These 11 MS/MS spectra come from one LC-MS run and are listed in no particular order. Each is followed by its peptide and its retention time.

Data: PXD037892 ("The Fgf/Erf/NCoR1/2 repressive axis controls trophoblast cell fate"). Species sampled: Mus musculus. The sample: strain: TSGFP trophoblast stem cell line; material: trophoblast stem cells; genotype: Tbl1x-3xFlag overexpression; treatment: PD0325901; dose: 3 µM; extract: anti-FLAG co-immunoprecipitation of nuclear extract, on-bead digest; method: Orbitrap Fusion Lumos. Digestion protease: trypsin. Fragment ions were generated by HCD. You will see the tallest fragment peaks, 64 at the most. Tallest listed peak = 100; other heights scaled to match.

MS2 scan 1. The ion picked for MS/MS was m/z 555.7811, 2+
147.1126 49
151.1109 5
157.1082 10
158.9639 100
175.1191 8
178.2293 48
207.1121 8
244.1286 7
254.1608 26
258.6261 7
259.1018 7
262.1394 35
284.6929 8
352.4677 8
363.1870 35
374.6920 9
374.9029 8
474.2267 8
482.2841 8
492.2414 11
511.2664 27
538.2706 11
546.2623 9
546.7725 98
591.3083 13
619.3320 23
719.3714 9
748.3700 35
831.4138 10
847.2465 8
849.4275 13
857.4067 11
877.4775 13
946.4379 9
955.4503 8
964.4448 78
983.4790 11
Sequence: RPHVEETDK
Probability: 99%
Fragment matches:
147.1126 49 y1
151.1109 5 ?
157.1082 10 ?
158.9639 100 ?
175.1191 8 ?
178.2293 48 ?
207.1121 8 ?
244.1286 7 y2-H2O
254.1608 26 b2
258.6261 7 ?
259.1018 7 ?
262.1394 35 y2
284.6929 8 ?
352.4677 8 ?
363.1870 35 y3
374.6920 9 b6²⁺
374.9029 8 ?
474.2267 8 y4-H2O
482.2841 8 ?
492.2414 11 ?
511.2664 27 ?
538.2706 11 ?
546.2623 9 ?
546.7725 98 parent-H2O²⁺
591.3083 13 ?
619.3320 23 b5
719.3714 9 ?
748.3700 35 b6
831.4138 10 b7-H2O
847.2465 8 ?
849.4275 13 b7
857.4067 11 y7
877.4775 13 ?
946.4379 9 b8-H2O
955.4503 8 ?
964.4448 78 b8
983.4790 11 ?
tR = 10.6 min

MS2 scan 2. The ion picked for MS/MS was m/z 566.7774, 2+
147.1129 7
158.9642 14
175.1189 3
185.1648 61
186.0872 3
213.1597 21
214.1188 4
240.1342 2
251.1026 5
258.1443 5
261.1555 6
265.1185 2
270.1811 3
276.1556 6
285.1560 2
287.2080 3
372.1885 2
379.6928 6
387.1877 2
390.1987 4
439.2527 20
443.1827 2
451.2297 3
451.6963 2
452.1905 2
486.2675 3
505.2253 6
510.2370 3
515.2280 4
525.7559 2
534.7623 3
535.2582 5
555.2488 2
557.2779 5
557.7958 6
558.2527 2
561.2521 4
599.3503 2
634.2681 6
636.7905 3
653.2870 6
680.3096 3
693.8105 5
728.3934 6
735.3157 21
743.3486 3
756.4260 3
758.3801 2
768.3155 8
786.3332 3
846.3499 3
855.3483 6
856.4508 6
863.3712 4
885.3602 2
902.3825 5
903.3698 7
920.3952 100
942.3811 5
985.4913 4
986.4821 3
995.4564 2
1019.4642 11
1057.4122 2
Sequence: LVGQTEDENK
Probability: 99%
Fragment matches:
147.1129 7 y1
158.9642 14 ?
175.1189 3 ?
185.1648 61 a2
186.0872 3 int GQ
213.1597 21 b2
214.1188 4 ?
240.1342 2 ?
251.1026 5 ?
258.1443 5 ?
261.1555 6 y2
265.1185 2 ?
270.1811 3 b3
276.1556 6 ?
285.1560 2 int VGQ
287.2080 3 ?
372.1885 2 y3-H2O
379.6928 6 ?
387.1877 2 ?
390.1987 4 y3
439.2527 20 ?
443.1827 2 ?
451.2297 3 ?
451.6963 2 y8-H2O²⁺
452.1905 2 y8-NH3²⁺
486.2675 3 ?
505.2253 6 y4
510.2370 3 y9²⁺
515.2280 4 ?
525.7559 2 ?
534.7623 3 ?
535.2582 5 ?
555.2488 2 ?
557.2779 5 ?
557.7958 6 ?
558.2527 2 ?
561.2521 4 ?
599.3503 2 ?
634.2681 6 y5
636.7905 3 ?
653.2870 6 ?
680.3096 3 ?
693.8105 5 ?
728.3934 6 ?
735.3157 21 y6
743.3486 3 ?
756.4260 3 ?
758.3801 2 ?
768.3155 8 ?
786.3332 3 ?
846.3499 3 y7-NH3
855.3483 6 ?
856.4508 6 ?
863.3712 4 y7
885.3602 2 ?
902.3825 5 y8-H2O
903.3698 7 y8-NH3
920.3952 100 y8
942.3811 5 ?
985.4913 4 ?
986.4821 3 ?
995.4564 2 ?
1019.4642 11 y9
1057.4122 2 ?
Probable co-eluting peptide: RVTELEQEK [z=2] - y2 276.16, b4 486.27, b5 599.35, b6 728.39, b7 856.45, b8 985.49
tR = 25.1 min

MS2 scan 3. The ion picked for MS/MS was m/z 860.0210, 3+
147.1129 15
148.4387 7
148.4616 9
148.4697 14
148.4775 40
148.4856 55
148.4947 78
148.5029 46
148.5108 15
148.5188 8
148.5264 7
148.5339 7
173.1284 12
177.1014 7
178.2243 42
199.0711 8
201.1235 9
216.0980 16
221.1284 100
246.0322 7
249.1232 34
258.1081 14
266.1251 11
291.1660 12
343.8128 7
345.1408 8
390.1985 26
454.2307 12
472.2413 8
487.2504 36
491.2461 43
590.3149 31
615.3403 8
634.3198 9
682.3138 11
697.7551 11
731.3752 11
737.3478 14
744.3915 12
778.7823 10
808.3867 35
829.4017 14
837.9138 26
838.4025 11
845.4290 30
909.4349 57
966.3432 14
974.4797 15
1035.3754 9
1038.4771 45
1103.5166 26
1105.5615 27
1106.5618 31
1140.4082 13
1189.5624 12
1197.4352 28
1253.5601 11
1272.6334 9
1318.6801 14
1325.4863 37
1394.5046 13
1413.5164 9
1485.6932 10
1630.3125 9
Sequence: TFC[+45.9877]SQHTDSSGQSQETAM[+15.9949]VTNEK
Probability: 99%
Fragment matches:
147.1129 15 y1
148.4387 7 ?
148.4616 9 ?
148.4697 14 ?
148.4775 40 ?
148.4856 55 ?
148.4947 78 ?
148.5029 46 ?
148.5108 15 ?
148.5188 8 ?
148.5264 7 ?
148.5339 7 ?
173.1284 12 int VT-CO
177.1014 7 ?
178.2243 42 ?
199.0711 8 ?
201.1235 9 int VT
216.0980 16 int SQ
221.1284 100 a2
246.0322 7 ?
249.1232 34 b2
258.1081 14 int QE
266.1251 11 int QH
291.1660 12 ?
343.8128 7 ?
345.1408 8 int SQE
390.1985 26 y3
454.2307 12 ?
472.2413 8 ?
487.2504 36 ?
491.2461 43 y4
590.3149 31 y5
615.3403 8 ?
634.3198 9 ?
682.3138 11 y12-H2O²⁺
697.7551 11 b13-H2O²⁺
731.3752 11 ?
737.3478 14 y6
744.3915 12 y7-CH4SO
778.7823 10 ?
808.3867 35 y7
829.4017 14 ?
837.9138 26 ?
838.4025 11 ?
845.4290 30 ?
909.4349 57 y8
966.3432 14 b8
974.4797 15 y9-CH4SO
1035.3754 9 b9-H2O
1038.4771 45 y9
1103.5166 26 ?
1105.5615 27 ?
1106.5618 31 ?
1140.4082 13 b10
1189.5624 12 y11-CH4SO
1197.4352 28 b11
1253.5601 11 y11
1272.6334 9 ?
1318.6801 14 ?
1325.4863 37 b12
1394.5046 13 b13-H2O
1413.5164 9 ?
1485.6932 10 ?
1630.3125 9 ?
tR = 67.3 min

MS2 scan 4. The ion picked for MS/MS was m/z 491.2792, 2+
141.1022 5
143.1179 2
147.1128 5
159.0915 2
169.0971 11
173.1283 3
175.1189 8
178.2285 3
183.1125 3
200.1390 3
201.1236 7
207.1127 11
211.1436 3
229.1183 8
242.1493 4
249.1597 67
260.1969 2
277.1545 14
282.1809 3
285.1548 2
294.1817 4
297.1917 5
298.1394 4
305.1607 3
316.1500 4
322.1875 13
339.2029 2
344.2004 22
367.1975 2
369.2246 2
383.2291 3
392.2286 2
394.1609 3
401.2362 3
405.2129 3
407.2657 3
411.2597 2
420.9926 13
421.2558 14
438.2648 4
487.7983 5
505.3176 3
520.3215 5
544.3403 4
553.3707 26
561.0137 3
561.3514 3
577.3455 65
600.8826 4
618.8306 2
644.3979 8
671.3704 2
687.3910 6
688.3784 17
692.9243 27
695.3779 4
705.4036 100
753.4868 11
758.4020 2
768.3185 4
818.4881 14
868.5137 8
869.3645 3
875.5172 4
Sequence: YLQGVVFR
Probability: 99%
Fragment matches:
141.1022 5 ?
143.1179 2 ?
147.1128 5 ?
159.0915 2 ?
169.0971 11 ?
173.1283 3 ?
175.1189 8 y1
178.2285 3 ?
183.1125 3 ?
200.1390 3 ?
201.1236 7 ?
207.1127 11 ?
211.1436 3 ?
229.1183 8 ?
242.1493 4 int LQ
249.1597 67 a2
260.1969 2 ?
277.1545 14 b2
282.1809 3 ?
285.1548 2 int QGV
294.1817 4 ?
297.1917 5 ?
298.1394 4 ?
305.1607 3 y2-NH3
316.1500 4 ?
322.1875 13 y2
339.2029 2 ?
344.2004 22 ?
367.1975 2 ?
369.2246 2 ?
383.2291 3 ?
392.2286 2 ?
394.1609 3 ?
401.2362 3 y7-NH3²⁺
405.2129 3 b3
407.2657 3 ?
411.2597 2 ?
420.9926 13 ?
421.2558 14 y3
438.2648 4 ?
487.7983 5 ?
505.3176 3 ?
520.3215 5 y4
544.3403 4 ?
553.3707 26 ?
561.0137 3 ?
561.3514 3 ?
577.3455 65 y5
600.8826 4 ?
618.8306 2 ?
644.3979 8 ?
671.3704 2 ?
687.3910 6 ?
688.3784 17 y6-NH3
692.9243 27 ?
695.3779 4 ?
705.4036 100 y6
753.4868 11 ?
758.4020 2 ?
768.3185 4 ?
818.4881 14 y7
868.5137 8 ?
869.3645 3 ?
875.5172 4 ?
tR = 99.0 min

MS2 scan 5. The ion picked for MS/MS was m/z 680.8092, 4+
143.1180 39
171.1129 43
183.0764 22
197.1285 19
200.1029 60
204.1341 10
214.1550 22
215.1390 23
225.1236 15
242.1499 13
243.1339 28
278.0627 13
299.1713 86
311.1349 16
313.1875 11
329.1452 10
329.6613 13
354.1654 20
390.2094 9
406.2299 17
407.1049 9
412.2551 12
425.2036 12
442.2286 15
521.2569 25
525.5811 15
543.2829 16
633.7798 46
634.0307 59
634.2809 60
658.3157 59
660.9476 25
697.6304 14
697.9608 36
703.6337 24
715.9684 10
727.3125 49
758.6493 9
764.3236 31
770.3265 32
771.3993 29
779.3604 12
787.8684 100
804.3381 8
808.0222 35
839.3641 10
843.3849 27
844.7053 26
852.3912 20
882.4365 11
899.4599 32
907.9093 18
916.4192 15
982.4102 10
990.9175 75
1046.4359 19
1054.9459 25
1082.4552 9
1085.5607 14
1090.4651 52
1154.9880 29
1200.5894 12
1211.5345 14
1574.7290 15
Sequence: VAQLEAQC[+45.9877]QEPC[+45.9877]KDSVQIHDTTGK
Probability: 99%
Fragment matches:
143.1180 39 a2
171.1129 43 b2
183.0764 22 ?
197.1285 19 ?
200.1029 60 int AQ
204.1341 10 y2
214.1550 22 int QL-CO
215.1390 23 int LE-CO
225.1236 15 int LE-H2O
242.1499 13 int QL
243.1339 28 int LE
278.0627 13 int QC[+45.9877]
299.1713 86 b3
311.1349 16 int EAQ-H2O
313.1875 11 int AQL
329.1452 10 int EAQ
329.6613 13 y6²⁺
354.1654 20 ?
390.2094 9 ?
406.2299 17 y4
407.1049 9 int C[+45.9877]QE
412.2551 12 b4
425.2036 12 ?
442.2286 15 int AQLE
521.2569 25 y5
525.5811 15 y14³⁺
543.2829 16 y10²⁺
633.7798 46 ?
634.0307 59 ?
634.2809 60 ?
658.3157 59 y6
660.9476 25 y17³⁺
697.6304 14 ?
697.9608 36 ?
703.6337 24 y18³⁺
715.9684 10 ?
727.3125 49 y19³⁺
758.6493 9 ?
764.3236 31 ?
770.3265 32 y20³⁺
771.3993 29 y7
779.3604 12 y14-NH3²⁺
787.8684 100 y14²⁺
804.3381 8 ?
808.0222 35 y21³⁺
839.3641 10 ?
843.3849 27 y15-H2O²⁺
844.7053 26 ?
852.3912 20 y15²⁺
882.4365 11 y8-NH3
899.4599 32 y8
907.9093 18 y16-NH3²⁺
916.4192 15 y16²⁺
982.4102 10 y17-NH3²⁺
990.9175 75 y17²⁺
1046.4359 19 y18-NH3²⁺
1054.9459 25 y18²⁺
1082.4552 9 ?
1085.5607 14 y10
1090.4651 52 y19²⁺
1154.9880 29 y20²⁺
1200.5894 12 y11
1211.5345 14 y21²⁺
1574.7290 15 y14
tR = 102.6 min

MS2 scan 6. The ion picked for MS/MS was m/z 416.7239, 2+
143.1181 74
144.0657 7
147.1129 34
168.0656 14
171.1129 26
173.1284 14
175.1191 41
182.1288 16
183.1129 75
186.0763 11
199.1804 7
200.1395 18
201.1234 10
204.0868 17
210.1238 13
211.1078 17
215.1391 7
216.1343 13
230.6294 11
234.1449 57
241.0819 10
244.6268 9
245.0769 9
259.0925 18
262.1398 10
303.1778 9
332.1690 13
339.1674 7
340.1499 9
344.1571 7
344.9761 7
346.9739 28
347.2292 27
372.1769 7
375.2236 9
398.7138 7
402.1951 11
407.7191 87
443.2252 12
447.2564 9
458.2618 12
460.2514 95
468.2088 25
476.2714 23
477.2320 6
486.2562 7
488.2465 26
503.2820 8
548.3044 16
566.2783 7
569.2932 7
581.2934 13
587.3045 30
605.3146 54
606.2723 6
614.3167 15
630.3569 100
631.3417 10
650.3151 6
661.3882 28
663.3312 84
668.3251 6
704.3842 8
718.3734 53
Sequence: QVEELSK
Probability: 99%
Fragment matches:
143.1181 74 ?
144.0657 7 ?
147.1129 34 y1
168.0656 14 ?
171.1129 26 ?
173.1284 14 ?
175.1191 41 ?
182.1288 16 ?
183.1129 75 ?
186.0763 11 ?
199.1804 7 ?
200.1395 18 a2
201.1234 10 ?
204.0868 17 ?
210.1238 13 b2-H2O
211.1078 17 b2-NH3
215.1391 7 ?
216.1343 13 y2-H2O
230.6294 11 ?
234.1449 57 y2
241.0819 10 ?
244.6268 9 ?
245.0769 9 ?
259.0925 18 ?
262.1398 10 ?
303.1778 9 ?
332.1690 13 ?
339.1674 7 b3-H2O
340.1499 9 b3-NH3
344.1571 7 ?
344.9761 7 ?
346.9739 28 ?
347.2292 27 y3
372.1769 7 int EEL
375.2236 9 ?
398.7138 7 ?
402.1951 11 ?
407.7191 87 parent-H2O²⁺
443.2252 12 ?
447.2564 9 ?
458.2618 12 y4-H2O
460.2514 95 ?
468.2088 25 b4-H2O
476.2714 23 y4
477.2320 6 ?
486.2562 7 ?
488.2465 26 ?
503.2820 8 ?
548.3044 16 ?
566.2783 7 ?
569.2932 7 ?
581.2934 13 b5-H2O
587.3045 30 y5-H2O
605.3146 54 y5
606.2723 6 ?
614.3167 15 ?
630.3569 100 ?
631.3417 10 ?
650.3151 6 ?
661.3882 28 ?
663.3312 84 ?
668.3251 6 b6-H2O
704.3842 8 y6
718.3734 53 ?
Probable co-eluting peptide: LSQQLDK [z=2] - b2 201.12, y2 262.14, y3 375.22, y4 503.28, y5 631.34, y6 718.37
tR = 27.6 min

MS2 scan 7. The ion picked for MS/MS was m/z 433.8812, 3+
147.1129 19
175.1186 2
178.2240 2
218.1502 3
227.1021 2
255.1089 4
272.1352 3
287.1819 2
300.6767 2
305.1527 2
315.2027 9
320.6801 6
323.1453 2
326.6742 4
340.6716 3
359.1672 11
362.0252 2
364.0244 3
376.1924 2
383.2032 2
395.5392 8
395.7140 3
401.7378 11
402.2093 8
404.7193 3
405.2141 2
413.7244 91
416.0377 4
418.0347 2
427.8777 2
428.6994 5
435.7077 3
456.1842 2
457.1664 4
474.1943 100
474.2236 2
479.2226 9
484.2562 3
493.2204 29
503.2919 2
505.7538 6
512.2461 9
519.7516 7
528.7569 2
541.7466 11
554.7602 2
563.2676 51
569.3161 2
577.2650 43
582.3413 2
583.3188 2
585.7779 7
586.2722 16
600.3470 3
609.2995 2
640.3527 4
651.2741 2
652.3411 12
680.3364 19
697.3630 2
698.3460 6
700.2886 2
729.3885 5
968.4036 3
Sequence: DRSDPEREPAK
Probability: 99%
Fragment matches:
147.1129 19 y1
175.1186 2 ?
178.2240 2 ?
218.1502 3 y2
227.1021 2 int PE
255.1089 4 b2-NH3
272.1352 3 b2
287.1819 2 ?
300.6767 2 y5²⁺
305.1527 2 ?
315.2027 9 y3
320.6801 6 ?
323.1453 2 ?
326.6742 4 ?
340.6716 3 ?
359.1672 11 b3
362.0252 2 ?
364.0244 3 ?
376.1924 2 ?
383.2032 2 int PER
395.5392 8 y10³⁺
395.7140 3 ?
401.7378 11 ?
402.2093 8 ?
404.7193 3 y7-H2O²⁺
405.2141 2 y7-NH3²⁺
413.7244 91 y7²⁺
416.0377 4 ?
418.0347 2 ?
427.8777 2 parent-H2O³⁺
428.6994 5 b7²⁺
435.7077 3 ?
456.1842 2 b4-H2O
457.1664 4 b4-NH3
474.1943 100 b4
474.2236 2 ?
479.2226 9 ?
484.2562 3 ?
493.2204 29 b8²⁺
503.2919 2 ?
505.7538 6 y9-H2O²⁺
512.2461 9 int PERE
519.7516 7 ?
528.7569 2 ?
541.7466 11 b9²⁺
554.7602 2 ?
563.2676 51 ?
569.3161 2 ?
577.2650 43 b10²⁺
582.3413 2 y5-H2O
583.3188 2 y5-NH3
585.7779 7 ?
586.2722 16 ?
600.3470 3 y5
609.2995 2 int PEREP
640.3527 4 ?
651.2741 2 ?
652.3411 12 ?
680.3364 19 int PEREPA
697.3630 2 ?
698.3460 6 ?
700.2886 2 b6
729.3885 5 y6
968.4036 3 b8-NH3
tR = 11.7 min

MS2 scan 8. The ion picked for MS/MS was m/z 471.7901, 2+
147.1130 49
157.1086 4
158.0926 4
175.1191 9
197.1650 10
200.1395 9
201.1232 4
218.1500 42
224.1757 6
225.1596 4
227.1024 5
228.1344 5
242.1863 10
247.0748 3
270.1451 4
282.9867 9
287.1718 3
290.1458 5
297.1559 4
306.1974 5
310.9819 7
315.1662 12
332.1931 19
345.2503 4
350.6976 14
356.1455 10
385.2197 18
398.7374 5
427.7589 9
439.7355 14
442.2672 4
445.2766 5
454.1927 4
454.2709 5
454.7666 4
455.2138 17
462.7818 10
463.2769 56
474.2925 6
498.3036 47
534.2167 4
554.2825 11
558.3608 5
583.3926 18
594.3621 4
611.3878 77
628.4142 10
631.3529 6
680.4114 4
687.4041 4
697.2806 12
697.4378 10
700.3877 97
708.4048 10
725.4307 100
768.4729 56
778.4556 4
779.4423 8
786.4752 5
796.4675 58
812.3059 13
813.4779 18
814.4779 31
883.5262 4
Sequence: RVELLNAK
Probability: 99%
Fragment matches:
147.1130 49 y1
157.1086 4 ?
158.0926 4 ?
175.1191 9 ?
197.1650 10 ?
200.1395 9 y2-H2O
201.1232 4 y2-NH3
218.1500 42 y2
224.1757 6 ?
225.1596 4 ?
227.1024 5 ?
228.1344 5 int LN
242.1863 10 ?
247.0748 3 ?
270.1451 4 ?
282.9867 9 ?
287.1718 3 ?
290.1458 5 ?
297.1559 4 ?
306.1974 5 b5²⁺
310.9819 7 ?
315.1662 12 y3-NH3
332.1931 19 y3
345.2503 4 ?
350.6976 14 ?
356.1455 10 ?
385.2197 18 b3
398.7374 5 b7²⁺
427.7589 9 ?
439.7355 14 ?
442.2672 4 ?
445.2766 5 y4
454.1927 4 ?
454.2709 5 ?
454.7666 4 ?
455.2138 17 ?
462.7818 10 parent-H2O²⁺
463.2769 56 parent-NH3²⁺
474.2925 6 ?
498.3036 47 b4
534.2167 4 ?
554.2825 11 ?
558.3608 5 y5
583.3926 18 a5
594.3621 4 b5-NH3
611.3878 77 b5
628.4142 10 ?
631.3529 6 ?
680.4114 4 ?
687.4041 4 y6
697.2806 12 ?
697.4378 10 a6
700.3877 97 ?
708.4048 10 b6-NH3
725.4307 100 b6
768.4729 56 a7
778.4556 4 b7-H2O
779.4423 8 b7-NH3
786.4752 5 y7
796.4675 58 b7
812.3059 13 ?
813.4779 18 ?
814.4779 31 ?
883.5262 4 ?
tR = 40.8 min

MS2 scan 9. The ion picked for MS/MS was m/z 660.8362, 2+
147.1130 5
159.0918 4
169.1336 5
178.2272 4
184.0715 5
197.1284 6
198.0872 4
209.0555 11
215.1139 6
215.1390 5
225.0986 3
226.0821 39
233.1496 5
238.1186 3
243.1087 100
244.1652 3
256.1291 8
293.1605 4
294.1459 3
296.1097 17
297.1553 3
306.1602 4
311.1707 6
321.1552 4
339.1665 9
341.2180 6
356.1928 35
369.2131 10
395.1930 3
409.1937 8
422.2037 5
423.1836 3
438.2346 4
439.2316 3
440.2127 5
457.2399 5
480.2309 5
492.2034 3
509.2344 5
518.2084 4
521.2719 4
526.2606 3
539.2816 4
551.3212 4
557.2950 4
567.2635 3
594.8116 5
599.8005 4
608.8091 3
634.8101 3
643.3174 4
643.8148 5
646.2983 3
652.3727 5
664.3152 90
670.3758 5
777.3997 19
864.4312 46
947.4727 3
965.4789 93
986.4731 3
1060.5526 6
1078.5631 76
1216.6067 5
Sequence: NQLTSLPSAIC[+45.9877]K
Probability: 99%
Fragment matches:
147.1130 5 y1
159.0918 4 ?
169.1336 5 ?
178.2272 4 ?
184.0715 5 ?
197.1284 6 int LT-H2O
198.0872 4 ?
209.0555 11 ?
215.1139 6 a2
215.1390 5 int LT
225.0986 3 b2-H2O
226.0821 39 b2-NH3
233.1496 5 ?
238.1186 3 int PSA-H2O
243.1087 100 b2
244.1652 3 ?
256.1291 8 int PSA
293.1605 4 ?
294.1459 3 ?
296.1097 17 y2
297.1553 3 ?
306.1602 4 ?
311.1707 6 ?
321.1552 4 ?
339.1665 9 b3-NH3
341.2180 6 ?
356.1928 35 b3
369.2131 10 int LPSA
395.1930 3 ?
409.1937 8 y3
422.2037 5 ?
423.1836 3 ?
438.2346 4 ?
439.2316 3 b4-H2O
440.2127 5 b4-NH3
457.2399 5 b4
480.2309 5 y4
492.2034 3 ?
509.2344 5 ?
518.2084 4 int PSAIC[+45.9877]
521.2719 4 ?
526.2606 3 b5-H2O
539.2816 4 ?
551.3212 4 ?
557.2950 4 ?
567.2635 3 y5
594.8116 5 y11-H2O²⁺
599.8005 4 ?
608.8091 3 ?
634.8101 3 ?
643.3174 4 ?
643.8148 5 ?
646.2983 3 ?
652.3727 5 ?
664.3152 90 y6
670.3758 5 ?
777.3997 19 y7
864.4312 46 y8
947.4727 3 y9-H2O
965.4789 93 y9
986.4731 3 ?
1060.5526 6 y10-H2O
1078.5631 76 y10
1216.6067 5 ?
tR = 129.0 min

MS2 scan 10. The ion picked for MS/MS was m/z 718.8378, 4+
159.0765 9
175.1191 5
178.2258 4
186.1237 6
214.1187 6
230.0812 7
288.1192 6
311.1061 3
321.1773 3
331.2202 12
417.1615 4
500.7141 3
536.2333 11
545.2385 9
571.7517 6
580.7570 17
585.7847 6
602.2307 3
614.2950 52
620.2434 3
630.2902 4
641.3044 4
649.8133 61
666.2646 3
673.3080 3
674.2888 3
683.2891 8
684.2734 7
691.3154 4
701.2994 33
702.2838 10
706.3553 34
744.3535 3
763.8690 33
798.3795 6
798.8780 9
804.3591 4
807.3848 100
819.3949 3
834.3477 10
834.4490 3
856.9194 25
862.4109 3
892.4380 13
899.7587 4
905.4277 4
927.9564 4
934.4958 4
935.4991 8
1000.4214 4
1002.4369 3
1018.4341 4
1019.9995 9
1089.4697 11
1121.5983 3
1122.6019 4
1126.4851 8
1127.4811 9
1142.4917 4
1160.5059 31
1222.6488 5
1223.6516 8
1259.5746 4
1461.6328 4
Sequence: SAEESSKDPSAAVSDLAGGAAHTESADRR
Probability: 99%
Fragment matches:
159.0765 9 b2
175.1191 5 y1
178.2258 4 ?
186.1237 6 ?
214.1187 6 ?
230.0812 7 ?
288.1192 6 b3
311.1061 3 ?
321.1773 3 ?
331.2202 12 y2
417.1615 4 b4
500.7141 3 b10-H2O²⁺
536.2333 11 b11-H2O²⁺
545.2385 9 b11²⁺
571.7517 6 b12-H2O²⁺
580.7570 17 b12²⁺
585.7847 6 y11²⁺
602.2307 3 ?
614.2950 52 y12²⁺
620.2434 3 ?
630.2902 4 b13²⁺
641.3044 4 y13-NH3²⁺
649.8133 61 y13²⁺
666.2646 3 ?
673.3080 3 ?
674.2888 3 ?
683.2891 8 ?
684.2734 7 ?
691.3154 4 ?
701.2994 33 ?
702.2838 10 ?
706.3553 34 y14²⁺
744.3535 3 ?
763.8690 33 y15²⁺
798.3795 6 y16-H2O²⁺
798.8780 9 y16-NH3²⁺
804.3591 4 ?
807.3848 100 y16²⁺
819.3949 3 y25³⁺
834.3477 10 b8
834.4490 3 ?
856.9194 25 y17²⁺
862.4109 3 y26³⁺
892.4380 13 y18²⁺
899.7587 4 ?
905.4277 4 y27³⁺
927.9564 4 y19²⁺
934.4958 4 ?
935.4991 8 ?
1000.4214 4 b10-H2O
1002.4369 3 ?
1018.4341 4 b10
1019.9995 9 y21²⁺
1089.4697 11 b11
1121.5983 3 ?
1122.6019 4 ?
1126.4851 8 ?
1127.4811 9 ?
1142.4917 4 b12-H2O
1160.5059 31 b12
1222.6488 5 ?
1223.6516 8 ?
1259.5746 4 b13
1461.6328 4 b15
tR = 73.8 min

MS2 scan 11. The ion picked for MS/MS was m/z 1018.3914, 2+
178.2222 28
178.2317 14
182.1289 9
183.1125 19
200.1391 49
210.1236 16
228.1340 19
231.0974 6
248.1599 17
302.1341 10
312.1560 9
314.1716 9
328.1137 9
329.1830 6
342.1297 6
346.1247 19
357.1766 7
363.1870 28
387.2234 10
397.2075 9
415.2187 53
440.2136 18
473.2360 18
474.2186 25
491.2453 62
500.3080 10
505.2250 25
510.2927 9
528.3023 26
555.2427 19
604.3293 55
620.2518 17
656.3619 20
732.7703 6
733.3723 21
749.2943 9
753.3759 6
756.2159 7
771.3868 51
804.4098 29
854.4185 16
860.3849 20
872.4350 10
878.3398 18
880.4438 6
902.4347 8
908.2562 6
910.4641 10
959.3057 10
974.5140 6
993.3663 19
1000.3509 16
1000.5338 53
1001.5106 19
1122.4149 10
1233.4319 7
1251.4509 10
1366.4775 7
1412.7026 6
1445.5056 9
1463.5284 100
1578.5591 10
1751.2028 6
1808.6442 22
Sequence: QVTEDPDEEDEEDGDEGK
Probability: 99%
Fragment matches:
178.2222 28 ?
178.2317 14 ?
182.1289 9 ?
183.1125 19 ?
200.1391 49 a2
210.1236 16 b2-H2O
228.1340 19 b2
231.0974 6 ?
248.1599 17 ?
302.1341 10 ?
312.1560 9 b3-NH3
314.1716 9 ?
328.1137 9 int DPD
329.1830 6 b3
342.1297 6 int EDP
346.1247 19 int TED
357.1766 7 ?
363.1870 28 ?
387.2234 10 ?
397.2075 9 ?
415.2187 53 ?
440.2136 18 b4-H2O
473.2360 18 ?
474.2186 25 ?
491.2453 62 ?
500.3080 10 ?
505.2250 25 y5
510.2927 9 ?
528.3023 26 ?
555.2427 19 b5-H2O
604.3293 55 ?
620.2518 17 y6
656.3619 20 ?
732.7703 6 ?
733.3723 21 ?
749.2943 9 y7
753.3759 6 ?
756.2159 7 ?
771.3868 51 ?
804.4098 29 ?
854.4185 16 ?
860.3849 20 ?
872.4350 10 ?
878.3398 18 y8
880.4438 6 ?
902.4347 8 ?
908.2562 6 ?
910.4641 10 ?
959.3057 10 ?
974.5140 6 ?
993.3663 19 y9
1000.3509 16 ?
1000.5338 53 ?
1001.5106 19 ?
1122.4149 10 y10
1233.4319 7 y11-H2O
1251.4509 10 y11
1366.4775 7 y12
1412.7026 6 ?
1445.5056 9 ?
1463.5284 100 y13
1578.5591 10 y14
1751.2028 6 ?
1808.6442 22 y16
tR = 50.0 min